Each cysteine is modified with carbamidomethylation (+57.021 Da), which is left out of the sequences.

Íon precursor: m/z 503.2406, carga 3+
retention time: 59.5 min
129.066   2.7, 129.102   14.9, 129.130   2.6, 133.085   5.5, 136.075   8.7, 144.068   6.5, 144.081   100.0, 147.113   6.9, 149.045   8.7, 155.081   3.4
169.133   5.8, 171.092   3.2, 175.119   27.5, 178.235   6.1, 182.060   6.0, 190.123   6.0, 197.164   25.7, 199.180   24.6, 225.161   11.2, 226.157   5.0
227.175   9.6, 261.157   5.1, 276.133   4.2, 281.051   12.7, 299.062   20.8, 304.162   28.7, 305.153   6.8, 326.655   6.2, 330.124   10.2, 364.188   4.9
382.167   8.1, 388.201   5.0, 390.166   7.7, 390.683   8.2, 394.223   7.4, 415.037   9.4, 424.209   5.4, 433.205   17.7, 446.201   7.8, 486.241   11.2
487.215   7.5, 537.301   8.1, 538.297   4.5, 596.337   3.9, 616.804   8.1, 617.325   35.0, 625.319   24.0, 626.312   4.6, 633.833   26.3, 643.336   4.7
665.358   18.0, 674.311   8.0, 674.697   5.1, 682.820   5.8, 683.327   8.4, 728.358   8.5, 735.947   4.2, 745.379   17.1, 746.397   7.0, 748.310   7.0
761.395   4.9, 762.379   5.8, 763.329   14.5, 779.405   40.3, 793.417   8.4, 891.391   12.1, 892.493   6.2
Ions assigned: 175.119: y1 +R, 304.162: y2 +E, 617.325: y5 +EAL, 745.379: y7 +GA, 763.329: b8, 891.391: b10 +GA, 144.068: y2-NH3^2, 728.358: y7-NH3, 364.188: y7-H2O^2, 382.167: b5-H2O, 136.075: immonium Y
What it could be:
1. IGGDGAEYGAEALER 90%
Chemical formula: C63H98N18O25
Error: +3.3 ppm
Matched intensity: 22%
Cleavages seen: 4 of 14
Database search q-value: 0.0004
Source protein: Globin domain-containing protein (Q9CWS5)
Residues: 18-32
Precursor neutral mass: 1506.700 Da
Stretches of unproven order: I1-Y8, G9-A10, E11-L13

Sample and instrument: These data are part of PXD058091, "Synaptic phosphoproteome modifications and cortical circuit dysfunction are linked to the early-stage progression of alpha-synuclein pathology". This one is from Mus musculus. Sample details: strain: C57; material: sensorimotor cortex homogenate; treatment: monomeric alpha-synuclein (control); time: 3 months post-injection; extract: phosphopeptide enrichment (PolyMAC). Proteolytic enzyme: trypsin. Instrument = Orbitrap Fusion Lumos; fragmentation = HCD.